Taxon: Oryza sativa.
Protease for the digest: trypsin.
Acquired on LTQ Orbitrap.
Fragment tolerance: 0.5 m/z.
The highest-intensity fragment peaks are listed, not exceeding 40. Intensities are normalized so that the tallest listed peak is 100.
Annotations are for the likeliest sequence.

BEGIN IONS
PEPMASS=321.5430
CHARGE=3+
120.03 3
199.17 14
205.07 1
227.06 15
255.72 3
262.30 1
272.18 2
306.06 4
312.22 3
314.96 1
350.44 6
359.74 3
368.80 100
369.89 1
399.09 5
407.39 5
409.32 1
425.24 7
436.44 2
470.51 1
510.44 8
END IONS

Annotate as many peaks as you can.
510.44 y4; 255.72 y4++; 368.80 y6++ +LI; 425.24 y7++ +I; 359.74 y6-H2O++; 199.17 a2; 227.06 b2 or b4++

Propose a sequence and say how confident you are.
1. LILITHPR	0.99

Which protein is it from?
Trafficking protein particle complex subunit (Os01g0513700, Q5QNC8), residues 124 to 131 (other genes whose proteins hold it: 2).

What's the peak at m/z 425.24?
m/z 425.24: y7++, the last 7 residues (ILITHPR), charge 2+.

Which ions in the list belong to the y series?
y4, y6 and y7.

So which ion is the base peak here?
m/z: 368.80 | Ion: y6++ | Description: the last 6 residues (LITHPR), charge 2+